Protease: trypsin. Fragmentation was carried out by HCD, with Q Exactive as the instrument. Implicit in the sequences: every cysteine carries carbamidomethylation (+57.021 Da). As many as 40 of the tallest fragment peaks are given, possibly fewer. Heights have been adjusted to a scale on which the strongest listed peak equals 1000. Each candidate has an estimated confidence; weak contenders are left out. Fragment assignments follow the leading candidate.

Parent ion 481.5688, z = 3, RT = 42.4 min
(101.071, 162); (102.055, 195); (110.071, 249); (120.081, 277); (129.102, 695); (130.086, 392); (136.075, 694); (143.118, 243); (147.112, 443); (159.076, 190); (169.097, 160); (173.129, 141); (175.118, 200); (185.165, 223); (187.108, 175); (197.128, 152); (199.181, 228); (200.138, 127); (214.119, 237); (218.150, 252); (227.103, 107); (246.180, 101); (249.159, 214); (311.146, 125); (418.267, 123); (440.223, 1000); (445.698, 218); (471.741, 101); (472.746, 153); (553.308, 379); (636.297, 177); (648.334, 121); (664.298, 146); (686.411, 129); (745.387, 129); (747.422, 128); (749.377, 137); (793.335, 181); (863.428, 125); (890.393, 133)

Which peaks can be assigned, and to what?
y1 = 147.112; y2 = 246.180; y5 = 664.298; y6 = 793.335; y7 = 890.393; y7++ = 445.698; b4 = 440.223; b5 = 553.308; y1-H2O = 129.102; y1-NH3 = 130.086; immonium E = 102.055

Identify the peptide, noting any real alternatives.
1. RAPDLPEEECVK [99%]

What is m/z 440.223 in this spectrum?
The peak at m/z 440.223 is the ion b4, which here means the first 4 residues (RAPD), charge 1+.